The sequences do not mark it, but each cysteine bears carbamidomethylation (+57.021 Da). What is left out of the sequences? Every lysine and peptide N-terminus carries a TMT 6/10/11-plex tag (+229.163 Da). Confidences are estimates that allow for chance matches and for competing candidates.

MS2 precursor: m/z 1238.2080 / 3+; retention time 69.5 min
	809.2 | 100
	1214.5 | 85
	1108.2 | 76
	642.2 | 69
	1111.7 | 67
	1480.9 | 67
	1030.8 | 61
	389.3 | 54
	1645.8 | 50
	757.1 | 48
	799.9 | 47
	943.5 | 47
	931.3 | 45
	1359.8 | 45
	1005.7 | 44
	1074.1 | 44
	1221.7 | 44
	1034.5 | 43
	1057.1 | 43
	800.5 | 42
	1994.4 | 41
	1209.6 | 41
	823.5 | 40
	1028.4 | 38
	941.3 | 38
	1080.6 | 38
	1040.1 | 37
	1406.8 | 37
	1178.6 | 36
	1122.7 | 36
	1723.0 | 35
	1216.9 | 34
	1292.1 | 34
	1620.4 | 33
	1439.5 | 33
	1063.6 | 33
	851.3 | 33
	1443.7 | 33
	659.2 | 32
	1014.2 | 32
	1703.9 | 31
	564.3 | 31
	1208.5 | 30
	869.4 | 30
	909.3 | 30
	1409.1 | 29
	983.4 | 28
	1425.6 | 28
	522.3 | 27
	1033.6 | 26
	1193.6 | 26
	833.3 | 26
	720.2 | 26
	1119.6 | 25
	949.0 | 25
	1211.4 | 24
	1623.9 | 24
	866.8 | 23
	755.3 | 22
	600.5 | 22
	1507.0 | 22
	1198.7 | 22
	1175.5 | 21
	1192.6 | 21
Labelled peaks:
ion	m/z
y4	755.3
y14++	809.2
y15	1703.9
y16++	909.3
y18++	1034.5
y21++	1216.9
y27++	1507.0
b3	564.3
b7	943.5
b9	1193.6
b11	1443.7
b13	1645.8
b13++	823.5
b14++	866.8
b16++	1005.7
b22++	1211.4
b9-H2O	1175.5
b11-H2O	1425.6
y5 or b6-NH3	869.4
Suggested sequence: GYNHGQGSYSYSN[+0.9840]SYNSPGGGGGSDYNYESK (0.80); else GYNHGQGSYSYSNSYN[+0.9840]SPGGGGGSDYNYESK (0.10)
Positional isomers that this scan does not fully resolve.
Observed mass: 3711.602 Da

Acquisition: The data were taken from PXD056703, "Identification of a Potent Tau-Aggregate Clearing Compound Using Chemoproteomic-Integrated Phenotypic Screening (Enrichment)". The sample originates from Homo sapiens. Experimental condition: strain: SH-SY5Y; material: cell lysate; extract: streptavidin enrichment of probe-labelled proteins. Enzyme used for proteolysis: trypsin. Acquisition: CID on Orbitrap Fusion Lumos. Fragments were measured at unit resolution, so match them within 0.5 m/z.